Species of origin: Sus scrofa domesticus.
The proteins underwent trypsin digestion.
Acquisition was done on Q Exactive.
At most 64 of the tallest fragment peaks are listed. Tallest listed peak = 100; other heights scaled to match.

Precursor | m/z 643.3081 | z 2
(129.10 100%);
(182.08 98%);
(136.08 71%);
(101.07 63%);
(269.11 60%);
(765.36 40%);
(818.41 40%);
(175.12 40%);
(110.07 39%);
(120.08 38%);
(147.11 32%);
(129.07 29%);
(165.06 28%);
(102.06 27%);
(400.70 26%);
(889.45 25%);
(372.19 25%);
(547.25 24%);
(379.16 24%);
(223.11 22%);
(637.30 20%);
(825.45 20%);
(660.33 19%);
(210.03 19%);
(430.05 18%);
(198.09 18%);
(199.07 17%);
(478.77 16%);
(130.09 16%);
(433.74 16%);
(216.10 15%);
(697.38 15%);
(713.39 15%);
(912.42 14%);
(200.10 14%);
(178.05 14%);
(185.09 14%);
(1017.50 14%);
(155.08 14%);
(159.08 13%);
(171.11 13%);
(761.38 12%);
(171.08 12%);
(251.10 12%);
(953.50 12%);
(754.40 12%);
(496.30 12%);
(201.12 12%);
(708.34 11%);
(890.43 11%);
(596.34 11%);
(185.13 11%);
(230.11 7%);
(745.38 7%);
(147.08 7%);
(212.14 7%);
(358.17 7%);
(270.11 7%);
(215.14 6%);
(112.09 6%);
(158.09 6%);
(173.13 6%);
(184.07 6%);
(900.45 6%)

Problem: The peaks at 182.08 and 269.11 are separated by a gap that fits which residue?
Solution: Measured gap 87.03 versus residue mass 87.03: a match to serine (S).

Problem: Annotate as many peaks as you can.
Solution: 101.07 = Imm-Q, 136.08 = Imm-Y, 182.08 = y1, 212.14 = b2-CH4SO, 230.11 = TGA internal, 251.10 = y2-H2O, 269.11 = y2, 358.17 = TGAQ internal, 372.19 = b7-H2O++, 379.16 = y3-H2O, 400.70 = b8-H2O++, 547.25 = b5, 596.34 = b6-CH4SO, 660.33 = b6, 697.38 = b7-CH4SO, 754.40 = b8-CH4SO, 761.38 = b7, 818.41 = b8, 825.45 = b9-CH4SO, 889.45 = b9, 953.50 = b10-CH4SO, 1017.50 = b10

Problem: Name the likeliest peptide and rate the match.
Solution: {"KM(ox)VGDITGAQSY": "99%"}

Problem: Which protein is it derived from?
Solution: Interferon-induced transmembrane protein 1 (A0A8D0QQG7), residues 140 to 151 (not unique: other genes encoding it, 8).

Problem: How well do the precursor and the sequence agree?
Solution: A theoretical m/z of 643.3083 puts the error at -0.3 ppm.

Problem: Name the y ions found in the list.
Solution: y1 and y2.